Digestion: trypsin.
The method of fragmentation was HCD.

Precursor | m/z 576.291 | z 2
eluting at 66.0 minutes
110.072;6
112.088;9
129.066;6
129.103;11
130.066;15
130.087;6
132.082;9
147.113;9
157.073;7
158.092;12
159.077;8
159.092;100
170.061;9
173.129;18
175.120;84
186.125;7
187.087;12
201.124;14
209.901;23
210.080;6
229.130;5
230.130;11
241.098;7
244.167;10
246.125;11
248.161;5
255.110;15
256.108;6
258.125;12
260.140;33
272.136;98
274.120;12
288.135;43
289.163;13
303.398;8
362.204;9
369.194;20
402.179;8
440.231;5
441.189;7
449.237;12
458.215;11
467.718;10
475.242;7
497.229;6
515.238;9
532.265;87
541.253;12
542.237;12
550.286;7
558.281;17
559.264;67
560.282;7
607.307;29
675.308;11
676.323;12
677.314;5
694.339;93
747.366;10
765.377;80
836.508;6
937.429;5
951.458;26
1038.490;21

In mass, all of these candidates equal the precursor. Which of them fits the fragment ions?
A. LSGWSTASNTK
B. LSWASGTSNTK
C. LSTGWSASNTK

B: LSWASGTSNTK. For the b and y ions, the match counts are 7 for A, 11 for B and 8 for C.

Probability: 99%
Matched peaks: 129.103 = y1-H2O, 130.087 = y1-NH3, 147.113 = y1, 159.077 = internal AS, 159.092 = W immonium, 173.129 = a2, 201.124 = b2, 230.130 = internal WA-CO, 246.125 = internal SW-CO, 248.161 = y2, 256.108 = internal SW-H2O, 258.125 = internal WA, 274.120 = internal SW, 362.204 = y3, 369.194 = b3-H2O, 402.179 = internal WASG, 440.231 = b4-H2O, 449.237 = y4, 467.718 = y9-NH3++, 550.286 = y5, 607.307 = y6, 676.323 = y7-H2O, 677.314 = y7-NH3, 694.339 = y7, 747.366 = y8-H2O, 765.377 = y8, 951.458 = y9, 1038.490 = y10